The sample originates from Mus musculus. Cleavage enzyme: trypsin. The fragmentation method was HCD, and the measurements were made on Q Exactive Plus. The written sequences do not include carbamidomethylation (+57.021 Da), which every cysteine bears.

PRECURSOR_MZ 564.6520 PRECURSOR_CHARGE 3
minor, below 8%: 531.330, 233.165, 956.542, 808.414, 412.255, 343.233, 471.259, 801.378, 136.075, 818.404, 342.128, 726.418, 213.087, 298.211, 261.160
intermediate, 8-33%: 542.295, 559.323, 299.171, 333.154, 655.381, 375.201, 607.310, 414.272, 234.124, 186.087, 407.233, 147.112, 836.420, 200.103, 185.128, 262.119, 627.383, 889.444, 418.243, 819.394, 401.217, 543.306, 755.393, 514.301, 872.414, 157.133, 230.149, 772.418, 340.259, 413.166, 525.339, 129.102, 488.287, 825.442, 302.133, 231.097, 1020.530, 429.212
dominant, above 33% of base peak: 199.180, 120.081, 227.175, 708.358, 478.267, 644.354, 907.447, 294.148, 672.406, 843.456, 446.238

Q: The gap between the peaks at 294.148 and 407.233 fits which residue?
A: That is a gap of 113.085, so it matches leucine or isoleucine (L/I) (residue mass 113.084).

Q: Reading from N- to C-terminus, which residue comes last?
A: It is lysine (K).

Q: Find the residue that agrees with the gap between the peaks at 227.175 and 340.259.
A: Subtraction gives 113.084, which matches the residue mass of leucine or isoleucine (L/I) (113.084).

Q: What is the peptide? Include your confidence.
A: ILLANFLAQTEALM[Oxidation]K 99%

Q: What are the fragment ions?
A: F immonium 120.081, y1-H2O 129.102, y1 147.112, internal-LA-CO 157.133, internal-LA 185.128, internal-AN 186.087, a2 199.180, internal-AQ 200.103, internal-TE-H2O 213.087, b2 227.175, y2-CH4SO 230.149, internal-TE 231.097, internal-FL-CO 233.165, internal-NF-CO 234.124, internal-FL 261.160, internal-NF 262.119, y2 294.148, internal-LLA 298.211, internal-LAN 299.171, internal-TEA 302.133, internal-ANF 333.154, b3 340.259, y3-CH4SO 343.233, internal-NFL 375.201, y3 407.233, internal-LLAN 412.255, y4-CH4SO 414.272, internal-LANF 446.238, y4 478.267, b5 525.339, y5 607.310, b6-NH3 655.381, b6 672.406, y6 708.358, y7-CH4SO 772.418, y7-H2O 818.404, y7-NH3 819.394, y7 836.420, y8-CH4SO 843.456, y8-H2O 889.444, y8 907.447, y9-CH4SO 956.542, y9 1020.530

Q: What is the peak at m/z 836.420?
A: The m/z 836.420 peak is y7, meaning the last 7 residues (QTEALMK), charge 1+.

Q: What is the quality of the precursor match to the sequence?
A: Calculated m/z 564.6515 implies an error of +0.8 ppm.

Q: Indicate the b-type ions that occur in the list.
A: b2, b3, b5 and b6.

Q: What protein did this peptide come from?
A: Glucose-6-phosphate isomerase (Gpi, P06745), residues 424 to 438; the same sequence is also encoded elsewhere (other genes: 1).